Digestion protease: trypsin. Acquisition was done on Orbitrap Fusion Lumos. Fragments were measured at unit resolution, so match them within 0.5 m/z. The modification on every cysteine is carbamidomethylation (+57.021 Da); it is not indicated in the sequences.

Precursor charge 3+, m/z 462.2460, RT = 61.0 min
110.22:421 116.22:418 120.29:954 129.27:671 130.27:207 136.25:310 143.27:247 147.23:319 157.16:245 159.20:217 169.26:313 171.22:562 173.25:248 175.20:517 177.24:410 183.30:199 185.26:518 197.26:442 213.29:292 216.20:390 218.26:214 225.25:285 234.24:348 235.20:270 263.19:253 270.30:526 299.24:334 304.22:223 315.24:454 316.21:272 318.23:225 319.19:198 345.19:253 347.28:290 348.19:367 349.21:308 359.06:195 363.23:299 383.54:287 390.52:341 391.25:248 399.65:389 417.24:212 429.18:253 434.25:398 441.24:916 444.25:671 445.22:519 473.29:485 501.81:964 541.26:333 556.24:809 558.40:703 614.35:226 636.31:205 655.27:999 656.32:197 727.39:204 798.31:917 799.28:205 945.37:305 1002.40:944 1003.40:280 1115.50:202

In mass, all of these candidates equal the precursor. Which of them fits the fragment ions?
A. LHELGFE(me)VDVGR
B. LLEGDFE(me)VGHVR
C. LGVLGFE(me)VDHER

The answer is C. Series b and y, matched ions: 4 for A, 5 for B and 18 for C.

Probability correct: 90%
Assignments:
  110.22 imm H
  120.29 imm F
  157.16 y1-H2O
  171.22 b2
  175.20 y1
  270.30 b3
  304.22 y2
  399.65 y6 2+
  441.24 y3
  501.81 y8 2+
  541.26 b10 2+
  556.24 y4
  558.40 y9 2+
  636.31 y11 2+
  655.27 y5
  656.32 y5 iso1
  798.31 y6
  799.28 y6 iso1
  945.37 y7
  1002.40 y8
  1003.40 y8 iso1
  1115.50 y9